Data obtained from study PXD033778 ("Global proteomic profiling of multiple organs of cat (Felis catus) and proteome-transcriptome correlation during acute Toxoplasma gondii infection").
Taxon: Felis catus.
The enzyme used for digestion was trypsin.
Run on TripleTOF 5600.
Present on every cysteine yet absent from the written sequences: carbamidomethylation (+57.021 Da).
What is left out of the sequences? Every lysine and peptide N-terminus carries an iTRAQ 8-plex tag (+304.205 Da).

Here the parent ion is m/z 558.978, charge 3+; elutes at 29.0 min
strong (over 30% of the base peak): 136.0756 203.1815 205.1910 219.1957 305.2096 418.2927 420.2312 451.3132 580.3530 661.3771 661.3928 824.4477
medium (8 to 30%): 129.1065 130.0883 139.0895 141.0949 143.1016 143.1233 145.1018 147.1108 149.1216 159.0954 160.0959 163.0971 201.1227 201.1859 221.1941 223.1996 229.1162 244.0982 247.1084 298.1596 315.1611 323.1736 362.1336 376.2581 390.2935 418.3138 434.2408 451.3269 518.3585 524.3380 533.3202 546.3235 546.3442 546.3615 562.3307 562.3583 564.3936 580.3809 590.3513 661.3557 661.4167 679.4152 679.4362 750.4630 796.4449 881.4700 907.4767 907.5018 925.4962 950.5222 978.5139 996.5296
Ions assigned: Imm-Y 136.0756, y1 451.3132, b3 661.3771, b1 418.2927, y2 580.3530, cleaved tag 305.2096, b4 824.4477, b5 925.4962, b2 546.3615, y3 679.4362, a4 796.4449, y2-H2O 562.3583, y3-H2O 661.4167, b6 996.5296, y4 750.4630, b6-H2O 978.5139, b5-H2O 907.4767, a2 518.3585
Likeliest peptide: LQDYTAVEK (prob. 90%)
Formula: C61[13C]14H123N17[15N]2O23
Calculated monoisotopic mass: 1673.9450 Da
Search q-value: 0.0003
From protein: Titin (TTN, A0ABI8A553)
Location: 14167-14175
Precursor neutral mass: 1673.912 Da
Order taken from the database: none